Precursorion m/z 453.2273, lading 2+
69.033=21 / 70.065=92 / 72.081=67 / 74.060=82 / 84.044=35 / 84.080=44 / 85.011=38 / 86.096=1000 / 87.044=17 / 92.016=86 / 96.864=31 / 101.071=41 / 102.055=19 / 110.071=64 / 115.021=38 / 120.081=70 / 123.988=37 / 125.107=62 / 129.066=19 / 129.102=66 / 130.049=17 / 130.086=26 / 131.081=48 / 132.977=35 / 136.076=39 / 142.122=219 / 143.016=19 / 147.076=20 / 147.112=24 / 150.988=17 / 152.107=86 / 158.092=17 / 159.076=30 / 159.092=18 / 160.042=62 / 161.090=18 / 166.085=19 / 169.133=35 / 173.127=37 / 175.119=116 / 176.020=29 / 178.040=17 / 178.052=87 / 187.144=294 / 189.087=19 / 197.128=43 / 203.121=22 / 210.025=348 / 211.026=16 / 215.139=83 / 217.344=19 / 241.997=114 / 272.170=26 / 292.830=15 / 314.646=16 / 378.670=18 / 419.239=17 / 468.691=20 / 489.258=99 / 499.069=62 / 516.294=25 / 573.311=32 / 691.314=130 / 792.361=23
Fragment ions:
| m/z | ion |
|---|---|
| 70.07 | immonium P |
| 120.08 | immonium F |
| 131.08 | a2 |
| 158.09 | y1-NH3 |
| 159.08 | b2 |
| 175.12 | y1 |
| 272.17 | y2 |
| 419.24 | y3 |
| 516.29 | y4 |
| 573.31 | y5 |
Putative peptide: ASSSGPFPR
Reliability: highly likely, 85%
Also possible: n/a
Modified residues: none; Chemical formula: C39H60N12O13; Calculated mass: 904.4403 Da; Precursor mass error: -0.3 ppm; Matched intensity: 11%; Cleavages seen: 6 of 8; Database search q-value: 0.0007; Residues the ladder does not order: A1-S2

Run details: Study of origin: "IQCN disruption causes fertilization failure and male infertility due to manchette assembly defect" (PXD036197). The sample was obtained from Mus musculus. Sample conditions: strain: C57BL/6J; material: testis; time: 8 weeks of age; extract: calmodulin immunoprecipitation eluate. Digest: trypsin. The data come from Q Exactive HF. Fragments with a clear isotope pattern were recalculated as singly charged ions.